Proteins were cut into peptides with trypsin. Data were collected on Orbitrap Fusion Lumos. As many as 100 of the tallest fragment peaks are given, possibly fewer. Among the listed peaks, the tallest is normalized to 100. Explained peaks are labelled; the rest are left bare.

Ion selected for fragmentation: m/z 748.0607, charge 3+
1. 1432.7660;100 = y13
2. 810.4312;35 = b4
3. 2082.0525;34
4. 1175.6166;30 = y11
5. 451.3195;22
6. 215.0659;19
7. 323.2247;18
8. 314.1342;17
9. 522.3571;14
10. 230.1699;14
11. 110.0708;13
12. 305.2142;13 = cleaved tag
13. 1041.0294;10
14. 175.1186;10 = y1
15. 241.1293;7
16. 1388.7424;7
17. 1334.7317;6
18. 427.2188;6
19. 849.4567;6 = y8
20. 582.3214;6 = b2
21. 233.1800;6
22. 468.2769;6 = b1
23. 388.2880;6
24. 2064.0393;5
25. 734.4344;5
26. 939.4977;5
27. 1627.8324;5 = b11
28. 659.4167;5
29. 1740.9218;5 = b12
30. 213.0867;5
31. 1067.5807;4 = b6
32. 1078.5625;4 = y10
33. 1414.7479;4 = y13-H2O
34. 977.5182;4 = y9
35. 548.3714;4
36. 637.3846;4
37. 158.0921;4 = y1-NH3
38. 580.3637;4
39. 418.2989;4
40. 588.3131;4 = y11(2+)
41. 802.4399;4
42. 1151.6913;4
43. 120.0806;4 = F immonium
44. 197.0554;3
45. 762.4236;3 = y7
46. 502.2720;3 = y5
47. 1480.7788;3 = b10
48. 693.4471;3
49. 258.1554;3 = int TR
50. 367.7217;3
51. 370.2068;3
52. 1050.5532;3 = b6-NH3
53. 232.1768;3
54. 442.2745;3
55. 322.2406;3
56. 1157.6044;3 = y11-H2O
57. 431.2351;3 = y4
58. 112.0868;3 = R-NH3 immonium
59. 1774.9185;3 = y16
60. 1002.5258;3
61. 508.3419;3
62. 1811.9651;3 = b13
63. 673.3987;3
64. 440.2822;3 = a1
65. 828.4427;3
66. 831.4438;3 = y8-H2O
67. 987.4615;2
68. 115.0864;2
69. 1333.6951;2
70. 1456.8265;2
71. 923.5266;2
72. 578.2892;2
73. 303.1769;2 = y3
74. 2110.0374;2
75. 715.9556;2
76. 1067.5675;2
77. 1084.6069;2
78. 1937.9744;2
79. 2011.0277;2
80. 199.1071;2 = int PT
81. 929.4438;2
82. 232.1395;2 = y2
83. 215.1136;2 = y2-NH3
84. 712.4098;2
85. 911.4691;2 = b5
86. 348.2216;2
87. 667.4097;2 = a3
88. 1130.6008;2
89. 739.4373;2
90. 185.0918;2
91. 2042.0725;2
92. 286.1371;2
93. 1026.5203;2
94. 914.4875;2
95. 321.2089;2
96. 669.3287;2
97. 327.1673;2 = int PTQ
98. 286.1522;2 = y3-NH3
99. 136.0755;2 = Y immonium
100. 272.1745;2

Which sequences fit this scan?
(+304.21)-YNLDTRPTQSFLAQAGR [very likely]

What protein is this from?
Integrin alpha-L (Itgal, P24063), residues 24 to 40.

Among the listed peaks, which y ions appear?
y1, y2, y3, y4, y5, y7, y8, y9, y10, y11, y13 and y16.

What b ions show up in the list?
b1, b2, b4, b5, b6, b10, b11, b12 and b13.

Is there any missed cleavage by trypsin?
Missed cleavages: none.